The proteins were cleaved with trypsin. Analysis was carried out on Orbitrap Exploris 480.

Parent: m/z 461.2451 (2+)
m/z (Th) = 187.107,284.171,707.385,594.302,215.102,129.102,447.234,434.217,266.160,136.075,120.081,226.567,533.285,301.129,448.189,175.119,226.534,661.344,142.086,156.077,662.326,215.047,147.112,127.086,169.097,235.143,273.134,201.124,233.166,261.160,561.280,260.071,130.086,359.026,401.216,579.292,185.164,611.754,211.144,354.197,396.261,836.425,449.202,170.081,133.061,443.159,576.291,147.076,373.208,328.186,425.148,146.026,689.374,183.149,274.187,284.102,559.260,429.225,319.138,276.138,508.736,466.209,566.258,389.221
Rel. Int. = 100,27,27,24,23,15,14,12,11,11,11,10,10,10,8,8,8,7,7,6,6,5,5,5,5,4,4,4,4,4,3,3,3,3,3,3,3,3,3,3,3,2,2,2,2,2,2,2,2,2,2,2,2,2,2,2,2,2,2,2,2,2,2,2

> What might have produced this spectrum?
DVIFYHK, 99%

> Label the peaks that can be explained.
* 147.112 = y1
* 284.171 = y2
* 447.234 = y3
* 594.302 = y4
* 707.385 = y5
* 354.197 = y5^2+
* 215.102 = b2
* 328.186 = b3
* 129.102 = y1-H2O
* 130.086 = y1-NH3
* 266.160 = y2-H2O
* 429.225 = y3-H2O
* 576.291 = y4-H2O
* 187.107 = a2
* 233.166 = internal IF-CO
* 261.160 = internal IF
* 273.134 = internal YH-CO
* 301.129 = internal YH
* 561.280 = internal IFYH
* 120.081 = imm. F
* 136.075 = imm. Y